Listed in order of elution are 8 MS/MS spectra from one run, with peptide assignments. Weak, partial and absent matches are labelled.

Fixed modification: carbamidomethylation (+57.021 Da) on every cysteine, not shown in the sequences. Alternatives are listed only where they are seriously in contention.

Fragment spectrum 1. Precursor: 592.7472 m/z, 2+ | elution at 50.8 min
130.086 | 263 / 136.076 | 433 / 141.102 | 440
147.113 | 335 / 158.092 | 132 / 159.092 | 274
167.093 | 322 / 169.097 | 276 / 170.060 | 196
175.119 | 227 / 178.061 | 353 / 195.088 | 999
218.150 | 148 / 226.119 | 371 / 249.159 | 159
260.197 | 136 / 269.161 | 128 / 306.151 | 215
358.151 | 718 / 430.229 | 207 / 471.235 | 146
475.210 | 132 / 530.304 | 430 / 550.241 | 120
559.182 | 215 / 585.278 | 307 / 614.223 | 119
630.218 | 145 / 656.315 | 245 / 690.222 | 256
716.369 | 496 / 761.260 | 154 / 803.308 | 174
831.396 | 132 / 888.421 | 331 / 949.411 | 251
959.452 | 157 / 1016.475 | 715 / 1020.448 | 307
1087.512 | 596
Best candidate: WCM[+15.9949]FNPDAK
Certainty: tentative
Other possibilities: n/a
Annotation: 130.086 y1-NH3; 147.113 y1; 159.092 immonium W; 218.150 y2; 430.229 y4

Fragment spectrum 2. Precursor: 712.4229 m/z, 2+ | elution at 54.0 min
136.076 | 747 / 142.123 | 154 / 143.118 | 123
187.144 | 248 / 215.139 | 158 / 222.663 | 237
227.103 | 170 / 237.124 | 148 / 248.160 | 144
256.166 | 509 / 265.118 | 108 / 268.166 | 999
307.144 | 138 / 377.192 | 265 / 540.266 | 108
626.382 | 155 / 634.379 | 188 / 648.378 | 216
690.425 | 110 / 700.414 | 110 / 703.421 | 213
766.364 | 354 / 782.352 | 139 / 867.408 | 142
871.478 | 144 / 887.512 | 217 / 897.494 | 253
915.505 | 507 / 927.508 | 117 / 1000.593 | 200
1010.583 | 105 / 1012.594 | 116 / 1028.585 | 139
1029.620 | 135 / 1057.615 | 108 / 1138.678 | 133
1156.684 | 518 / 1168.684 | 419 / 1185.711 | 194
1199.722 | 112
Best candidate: no confident match

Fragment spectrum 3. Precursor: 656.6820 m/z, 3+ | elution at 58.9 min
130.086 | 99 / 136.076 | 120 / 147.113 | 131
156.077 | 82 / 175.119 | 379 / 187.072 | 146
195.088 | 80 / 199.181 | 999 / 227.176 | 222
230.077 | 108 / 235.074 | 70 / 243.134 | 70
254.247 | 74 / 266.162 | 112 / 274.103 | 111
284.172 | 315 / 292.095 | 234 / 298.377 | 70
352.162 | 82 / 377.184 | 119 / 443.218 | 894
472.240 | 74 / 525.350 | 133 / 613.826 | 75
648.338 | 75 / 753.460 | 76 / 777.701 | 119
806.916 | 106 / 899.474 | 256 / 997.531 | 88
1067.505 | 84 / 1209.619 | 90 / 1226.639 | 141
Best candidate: LLESGELTQEDIDKIHK
Certainty: confident
Other possibilities: n/a
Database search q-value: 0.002; From protein: 2-oxoglutarate dehydrogenase, mitochondrial (KK1_008176, A0A151U7Z5); Taxon: Cajanus cajan
Annotation: 130.086 y1-NH3; 147.113 y1; 187.072 GE internal; 199.181 a2; 227.176 b2; 243.134 LE internal; 266.162 y2-H2O; 274.103 ESG internal; 284.172 y2; 472.240 ELTQ internal; 525.350 y4; 613.826 y10 2+; 753.460 y6; 806.916 y14 2+; 997.531 y8; 1209.619 y10-NH3; 1226.639 y10

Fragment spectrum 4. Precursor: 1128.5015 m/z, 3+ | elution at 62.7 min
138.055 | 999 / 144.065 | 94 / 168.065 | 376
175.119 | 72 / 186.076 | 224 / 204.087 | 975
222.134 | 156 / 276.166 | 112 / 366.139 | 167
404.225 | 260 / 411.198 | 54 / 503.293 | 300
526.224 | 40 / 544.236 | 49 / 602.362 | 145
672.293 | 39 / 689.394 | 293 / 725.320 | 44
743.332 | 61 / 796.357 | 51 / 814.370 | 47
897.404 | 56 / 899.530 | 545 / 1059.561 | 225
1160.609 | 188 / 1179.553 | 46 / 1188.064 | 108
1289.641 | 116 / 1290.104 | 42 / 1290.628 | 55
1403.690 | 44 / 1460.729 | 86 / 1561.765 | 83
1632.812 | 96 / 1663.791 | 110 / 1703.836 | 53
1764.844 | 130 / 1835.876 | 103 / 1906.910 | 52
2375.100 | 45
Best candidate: no reliable match

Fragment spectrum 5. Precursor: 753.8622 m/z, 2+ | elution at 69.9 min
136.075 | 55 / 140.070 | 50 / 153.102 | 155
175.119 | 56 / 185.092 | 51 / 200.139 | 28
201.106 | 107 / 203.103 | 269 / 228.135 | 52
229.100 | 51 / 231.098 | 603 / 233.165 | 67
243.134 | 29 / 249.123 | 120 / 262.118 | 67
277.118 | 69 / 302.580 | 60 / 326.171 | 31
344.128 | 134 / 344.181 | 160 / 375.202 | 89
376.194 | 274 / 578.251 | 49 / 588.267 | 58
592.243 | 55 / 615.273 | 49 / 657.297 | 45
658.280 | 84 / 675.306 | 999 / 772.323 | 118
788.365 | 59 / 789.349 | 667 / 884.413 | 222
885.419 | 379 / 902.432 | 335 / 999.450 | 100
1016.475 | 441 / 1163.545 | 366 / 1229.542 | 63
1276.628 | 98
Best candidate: none found

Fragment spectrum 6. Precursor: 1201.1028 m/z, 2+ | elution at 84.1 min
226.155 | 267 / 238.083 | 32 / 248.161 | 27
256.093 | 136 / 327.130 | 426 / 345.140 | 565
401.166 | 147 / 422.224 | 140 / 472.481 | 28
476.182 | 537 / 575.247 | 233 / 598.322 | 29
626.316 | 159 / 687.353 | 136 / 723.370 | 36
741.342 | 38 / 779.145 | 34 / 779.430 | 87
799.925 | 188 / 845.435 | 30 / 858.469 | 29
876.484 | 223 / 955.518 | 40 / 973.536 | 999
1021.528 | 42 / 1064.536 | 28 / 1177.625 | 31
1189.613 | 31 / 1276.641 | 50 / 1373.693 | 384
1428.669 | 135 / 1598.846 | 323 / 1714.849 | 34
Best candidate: not identified

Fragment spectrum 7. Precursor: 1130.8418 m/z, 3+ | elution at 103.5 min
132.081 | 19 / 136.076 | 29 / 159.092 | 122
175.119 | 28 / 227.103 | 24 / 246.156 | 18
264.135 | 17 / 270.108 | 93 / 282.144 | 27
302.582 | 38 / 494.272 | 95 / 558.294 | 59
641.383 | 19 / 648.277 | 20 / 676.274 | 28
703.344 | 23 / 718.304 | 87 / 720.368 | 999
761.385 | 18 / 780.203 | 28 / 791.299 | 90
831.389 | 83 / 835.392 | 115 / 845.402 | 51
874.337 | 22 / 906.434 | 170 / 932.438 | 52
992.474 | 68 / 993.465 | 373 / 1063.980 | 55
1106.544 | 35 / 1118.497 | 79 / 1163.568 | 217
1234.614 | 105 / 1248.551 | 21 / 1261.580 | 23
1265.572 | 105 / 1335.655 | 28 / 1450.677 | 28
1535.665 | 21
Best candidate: unassigned

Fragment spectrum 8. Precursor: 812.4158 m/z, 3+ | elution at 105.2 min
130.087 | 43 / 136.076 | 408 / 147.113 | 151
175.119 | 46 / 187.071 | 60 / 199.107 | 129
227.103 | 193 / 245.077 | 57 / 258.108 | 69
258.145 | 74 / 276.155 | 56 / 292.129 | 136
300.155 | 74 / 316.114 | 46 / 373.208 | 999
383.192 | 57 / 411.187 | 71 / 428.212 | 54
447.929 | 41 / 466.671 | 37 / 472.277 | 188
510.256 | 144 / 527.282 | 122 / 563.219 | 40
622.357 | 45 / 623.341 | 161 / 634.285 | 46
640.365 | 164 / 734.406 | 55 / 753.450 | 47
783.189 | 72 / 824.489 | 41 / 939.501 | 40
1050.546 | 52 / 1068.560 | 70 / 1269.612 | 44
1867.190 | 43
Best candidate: unassigned

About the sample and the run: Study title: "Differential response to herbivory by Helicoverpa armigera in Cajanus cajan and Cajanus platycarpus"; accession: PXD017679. Sample from Cajanus cajan. Experimental condition: material: leaf. Enzyme: trypsin. The mass spectrometer was Q Exactive HF.